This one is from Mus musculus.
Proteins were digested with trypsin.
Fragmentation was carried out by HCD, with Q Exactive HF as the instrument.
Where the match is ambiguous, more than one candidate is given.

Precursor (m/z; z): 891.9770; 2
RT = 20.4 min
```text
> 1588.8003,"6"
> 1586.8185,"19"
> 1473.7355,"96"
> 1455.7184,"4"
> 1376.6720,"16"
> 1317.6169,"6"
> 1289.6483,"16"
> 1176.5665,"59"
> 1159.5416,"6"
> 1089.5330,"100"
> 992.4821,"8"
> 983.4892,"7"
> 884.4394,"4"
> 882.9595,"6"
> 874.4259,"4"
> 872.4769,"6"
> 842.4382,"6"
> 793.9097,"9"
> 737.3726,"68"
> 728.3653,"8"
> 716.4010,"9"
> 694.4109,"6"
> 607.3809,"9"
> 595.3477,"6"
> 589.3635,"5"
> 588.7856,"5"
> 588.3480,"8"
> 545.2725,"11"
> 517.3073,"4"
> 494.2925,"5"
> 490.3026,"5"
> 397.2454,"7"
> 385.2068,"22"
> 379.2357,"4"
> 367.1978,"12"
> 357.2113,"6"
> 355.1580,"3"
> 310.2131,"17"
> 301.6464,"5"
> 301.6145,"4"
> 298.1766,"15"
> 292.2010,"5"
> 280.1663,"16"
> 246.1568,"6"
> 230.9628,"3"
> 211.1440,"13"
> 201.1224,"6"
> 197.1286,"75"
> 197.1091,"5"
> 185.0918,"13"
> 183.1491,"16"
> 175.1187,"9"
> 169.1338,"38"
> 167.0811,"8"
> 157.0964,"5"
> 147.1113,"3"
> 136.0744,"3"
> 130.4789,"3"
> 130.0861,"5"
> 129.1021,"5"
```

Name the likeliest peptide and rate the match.
#1 VPLPSLSPT(fo)M(ox)QAGTIAR | 90%

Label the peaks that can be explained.
1089.5330  y10
1473.7355  y14
197.1286  b2
737.3726  y14^2+
1176.5665  y11
169.1338  a2
385.2068  int PSLS
1586.8185  y15
310.2131  b3
1289.6483  y12
183.1491  int PL-CO
1376.6720  y13
280.1663  int LPS-H2O
298.1766  int LPS
185.0918  int PS
211.1440  int PL
545.2725  y10^2+
175.1187  y1
716.4010  y7
607.3809  b6
793.9097  y15^2+
588.3480  y6
728.3653  y14-H2O^2+
992.4821  y9
167.0811  int PS-H2O
842.4382  y16^2+
595.3477  int PLPSLS
201.1224  int SL
694.4109  b7
246.1568  y2
882.9595  prec-H2O^2+
1159.5416  y11-NH3
589.3635  b6-H2O
292.2010  b3-H2O
588.7856  y11^2+
494.2925  b5
157.0964  int PS-CO
1455.7184  y14-H2O
517.3073  y5

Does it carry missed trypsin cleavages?
None.

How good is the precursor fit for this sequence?
The calculated value is m/z 891.9746, and the resulting error is +2.7 ppm.

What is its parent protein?
Dihydrolipoyllysine-residue acetyltransferase component of pyruvate dehydrogenase complex, mitochondrial (Dlat, Q8BMF4), residues 93 to 109.